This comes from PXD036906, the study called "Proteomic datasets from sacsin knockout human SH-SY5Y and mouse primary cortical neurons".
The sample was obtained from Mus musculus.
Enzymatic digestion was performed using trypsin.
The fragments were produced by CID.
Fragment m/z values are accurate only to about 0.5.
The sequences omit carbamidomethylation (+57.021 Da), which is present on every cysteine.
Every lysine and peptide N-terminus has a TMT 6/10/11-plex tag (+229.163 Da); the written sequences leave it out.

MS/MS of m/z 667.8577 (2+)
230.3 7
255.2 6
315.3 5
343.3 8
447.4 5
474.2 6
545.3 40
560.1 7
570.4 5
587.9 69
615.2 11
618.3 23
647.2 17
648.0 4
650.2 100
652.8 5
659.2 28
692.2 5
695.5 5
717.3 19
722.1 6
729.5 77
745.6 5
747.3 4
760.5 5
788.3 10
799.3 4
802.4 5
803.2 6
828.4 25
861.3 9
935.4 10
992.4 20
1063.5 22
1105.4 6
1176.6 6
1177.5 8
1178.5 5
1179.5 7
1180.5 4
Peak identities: 618.3 = y5 | 747.3 = y6 +E | 861.3 = y7 +N | 992.4 = y8 +M | 343.3 = b1 +L | 474.2 = b2 +M | 717.3 = b4 +NE | 788.3 = b5 +A | 935.4 = b6 +F | 1063.5 = b7 +Q | 255.2 = y2-NH3 | 570.4 = b3-H2O | 315.3 = a1
Proposed peptides:
1. LMNEAFQPR (prob. 0.99)
Molecular formula: C56[13C]4H96N15[15N]O16S
Calculated mass: 1333.7015 Da
Intensity explained: 24%
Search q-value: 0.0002
Neutral mass: 1333.701 Da